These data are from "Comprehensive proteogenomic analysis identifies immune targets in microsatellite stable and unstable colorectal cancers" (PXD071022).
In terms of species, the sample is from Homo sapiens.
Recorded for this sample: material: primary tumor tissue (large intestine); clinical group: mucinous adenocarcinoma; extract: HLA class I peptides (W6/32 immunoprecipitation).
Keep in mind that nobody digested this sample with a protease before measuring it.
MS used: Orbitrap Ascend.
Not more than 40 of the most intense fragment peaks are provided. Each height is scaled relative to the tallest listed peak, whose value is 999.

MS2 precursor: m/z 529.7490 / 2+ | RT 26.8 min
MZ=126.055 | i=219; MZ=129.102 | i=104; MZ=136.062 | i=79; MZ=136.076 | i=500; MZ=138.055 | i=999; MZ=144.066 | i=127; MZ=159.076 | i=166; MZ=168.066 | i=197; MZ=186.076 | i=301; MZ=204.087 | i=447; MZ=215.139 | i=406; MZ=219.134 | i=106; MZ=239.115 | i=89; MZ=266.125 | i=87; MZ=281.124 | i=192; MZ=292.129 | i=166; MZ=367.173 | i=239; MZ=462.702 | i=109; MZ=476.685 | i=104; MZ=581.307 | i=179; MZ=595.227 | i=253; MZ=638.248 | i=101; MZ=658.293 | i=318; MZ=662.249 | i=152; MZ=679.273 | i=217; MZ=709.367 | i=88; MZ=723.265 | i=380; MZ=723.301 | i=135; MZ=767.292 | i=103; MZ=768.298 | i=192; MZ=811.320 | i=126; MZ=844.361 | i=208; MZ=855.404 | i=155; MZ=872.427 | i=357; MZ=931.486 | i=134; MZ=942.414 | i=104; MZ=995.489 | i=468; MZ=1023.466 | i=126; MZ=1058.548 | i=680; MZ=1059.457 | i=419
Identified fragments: y2 (215.139); y5 (581.307); y6 (709.367); y7 (872.427); b7 (844.361); y7-NH3 (855.404); b8-NH3^2 (462.702); a2 (159.076); QTH internal (367.173); imm. Y (136.076)
Interpretation: GEYQTHQPV
Estimated confidence: firm
Matched intensity: 25%
Cleavages seen: 4 of 8
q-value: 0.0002
Taxon: Homo sapiens
Precursor neutral mass: 1057.483 Da